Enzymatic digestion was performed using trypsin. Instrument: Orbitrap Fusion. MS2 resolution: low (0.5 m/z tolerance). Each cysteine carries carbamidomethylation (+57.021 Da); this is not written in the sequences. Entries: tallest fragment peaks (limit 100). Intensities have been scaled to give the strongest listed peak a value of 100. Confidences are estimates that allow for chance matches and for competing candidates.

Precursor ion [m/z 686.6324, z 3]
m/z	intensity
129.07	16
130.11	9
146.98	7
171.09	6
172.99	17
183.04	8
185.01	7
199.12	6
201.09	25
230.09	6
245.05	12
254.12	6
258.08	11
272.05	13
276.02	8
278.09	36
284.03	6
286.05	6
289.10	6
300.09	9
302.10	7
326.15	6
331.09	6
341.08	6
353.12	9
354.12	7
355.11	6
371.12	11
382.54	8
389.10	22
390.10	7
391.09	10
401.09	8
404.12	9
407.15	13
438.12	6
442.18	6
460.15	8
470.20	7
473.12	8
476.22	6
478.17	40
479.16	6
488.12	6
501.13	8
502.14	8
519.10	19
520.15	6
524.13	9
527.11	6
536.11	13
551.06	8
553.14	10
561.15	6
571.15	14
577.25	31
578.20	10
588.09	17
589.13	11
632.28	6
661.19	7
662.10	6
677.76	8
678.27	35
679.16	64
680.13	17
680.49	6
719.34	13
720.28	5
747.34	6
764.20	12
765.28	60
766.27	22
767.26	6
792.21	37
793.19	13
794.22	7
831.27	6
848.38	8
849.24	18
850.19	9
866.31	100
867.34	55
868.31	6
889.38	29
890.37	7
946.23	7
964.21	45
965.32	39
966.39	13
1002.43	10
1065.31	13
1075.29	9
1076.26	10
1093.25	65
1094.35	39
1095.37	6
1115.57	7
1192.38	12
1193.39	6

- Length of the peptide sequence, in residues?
  The peptide has 18 residues.

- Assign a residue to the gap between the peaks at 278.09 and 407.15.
  gap=129.06; residue=glutamate (E); residue mass=129.04

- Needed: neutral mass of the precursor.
  The expression (m/z − 1.00728) × 3 evaluates to 2056.875 Da.

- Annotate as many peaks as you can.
  y1 at 146.98 | y2 at 278.09 | y3 at 407.15 | y4 at 478.17 | y5 at 577.25 | y6 at 678.27 | y7 at 765.28 | y8 at 866.31 | b2 at 289.10 | b3 at 404.12 | b4 at 519.10 | b5 at 679.16 | b6 at 792.21 | b7 at 849.24 | b8 at 964.21 | b9 at 1093.25 | b10 at 1192.38 | y1-H2O at 129.07 | y3-H2O at 389.10 | y4-H2O at 460.15 | y7-H2O at 747.34 | y8-H2O at 848.38 | b2-NH3 at 272.05 | b4-H2O at 501.13 | b4-NH3 at 502.14 | b7-H2O at 831.27 | b8-H2O at 946.23 | b9-H2O at 1075.29 | a6 at 764.20 | y4 13C at 479.16 | b4 13C at 520.15 | y5 13C at 578.20 | b5 13C at 680.13 | y7 13C at 766.27 | b6 13C at 793.19 | b7 13C at 850.19 | y8 13C at 867.34 | b9 13C at 1094.35 | b10 13C at 1193.39

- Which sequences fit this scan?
  KCDDCIGDEVTSTVAEMK
Estimated confidence: 99%